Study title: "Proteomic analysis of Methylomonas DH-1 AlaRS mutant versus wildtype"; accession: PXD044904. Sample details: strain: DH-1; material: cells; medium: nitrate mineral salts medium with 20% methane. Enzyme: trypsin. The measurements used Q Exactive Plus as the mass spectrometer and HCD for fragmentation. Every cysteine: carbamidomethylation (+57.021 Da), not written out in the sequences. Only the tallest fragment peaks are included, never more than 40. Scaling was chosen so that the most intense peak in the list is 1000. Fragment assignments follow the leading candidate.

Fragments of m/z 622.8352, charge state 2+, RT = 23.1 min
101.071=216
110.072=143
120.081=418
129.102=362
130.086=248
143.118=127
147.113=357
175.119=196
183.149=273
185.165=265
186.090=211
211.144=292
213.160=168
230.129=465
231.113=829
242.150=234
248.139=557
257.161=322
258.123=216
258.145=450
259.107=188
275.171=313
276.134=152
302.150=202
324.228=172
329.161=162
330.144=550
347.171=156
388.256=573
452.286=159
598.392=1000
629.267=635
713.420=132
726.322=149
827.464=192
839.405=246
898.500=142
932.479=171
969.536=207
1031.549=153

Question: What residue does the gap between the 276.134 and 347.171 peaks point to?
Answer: Measured gap 71.037 versus residue mass 71.037: a match to alanine (A).

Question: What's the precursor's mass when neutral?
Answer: Neutral mass = 2 × (m/z − 1.00728) = 1243.656 Da.

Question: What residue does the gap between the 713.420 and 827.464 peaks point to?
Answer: The gap comes to 114.044. The residue that fits is asparagine (N), residue mass 114.043.

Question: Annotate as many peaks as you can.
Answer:
- y1 +K, 147.113
- y2 +Q, 275.171
- y3 +L, 388.256
- y5 +PI, 598.392
- y6 +D, 713.420
- y7 +N, 827.464
- y8 +A, 898.500
- y9 +A, 969.536
- b2 +QF, 276.134
- b3 +A, 347.171
- y1-H2O, 129.102
- y1-NH3, 130.086
- y2-H2O, 257.161
- y2-NH3, 258.145
- b2-H2O, 258.123
- b2-NH3, 259.107
- b3-H2O, 329.161
- b3-NH3, 330.144
- b6-H2O, 629.267
- b7-H2O, 726.322
- b8-H2O, 839.405
- a1, 101.071
- a2, 248.139
- internal PI-CO, 183.149
- internal PI, 211.144
- internal LQ, 242.150
- internal PIL, 324.228
- internal PILQ, 452.286
- Imm-F, 120.081

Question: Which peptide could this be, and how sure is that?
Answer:
  QFAANDPILQK | very high, 99%